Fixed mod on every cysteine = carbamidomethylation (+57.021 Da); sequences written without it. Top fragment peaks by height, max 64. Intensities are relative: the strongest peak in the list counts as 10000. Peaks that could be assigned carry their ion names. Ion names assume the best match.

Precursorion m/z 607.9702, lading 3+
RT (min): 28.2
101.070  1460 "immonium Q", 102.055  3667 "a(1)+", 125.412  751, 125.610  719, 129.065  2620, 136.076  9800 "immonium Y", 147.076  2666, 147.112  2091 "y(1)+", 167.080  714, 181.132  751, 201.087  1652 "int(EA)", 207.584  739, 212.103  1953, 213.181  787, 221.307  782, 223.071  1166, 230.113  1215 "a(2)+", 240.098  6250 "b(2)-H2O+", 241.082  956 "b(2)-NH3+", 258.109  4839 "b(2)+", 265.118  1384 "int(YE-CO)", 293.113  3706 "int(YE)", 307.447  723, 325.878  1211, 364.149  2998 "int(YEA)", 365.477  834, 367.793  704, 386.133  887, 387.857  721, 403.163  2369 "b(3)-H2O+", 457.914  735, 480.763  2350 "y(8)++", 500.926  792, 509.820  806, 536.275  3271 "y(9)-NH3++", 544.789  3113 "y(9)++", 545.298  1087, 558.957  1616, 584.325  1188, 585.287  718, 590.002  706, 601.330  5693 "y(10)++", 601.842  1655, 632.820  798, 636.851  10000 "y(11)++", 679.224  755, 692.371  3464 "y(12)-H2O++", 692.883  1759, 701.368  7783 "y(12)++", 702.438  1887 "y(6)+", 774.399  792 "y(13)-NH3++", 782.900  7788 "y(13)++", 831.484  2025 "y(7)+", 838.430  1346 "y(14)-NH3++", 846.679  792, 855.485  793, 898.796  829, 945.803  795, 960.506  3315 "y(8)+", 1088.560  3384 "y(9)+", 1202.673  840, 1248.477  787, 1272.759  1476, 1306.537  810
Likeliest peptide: EQYEALQEETRVAQK, probability 0.99
Monoisotopic mass: 1820.8905 Da
Cleavages seen: 9 of 14
Taxon: Homo sapiens
Order not fixed by the main ion series: E1-Q2, T10-Q14

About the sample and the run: Sample from Homo sapiens. The protein sample was treated with trypsin for digestion. Fragment ions were generated by HCD.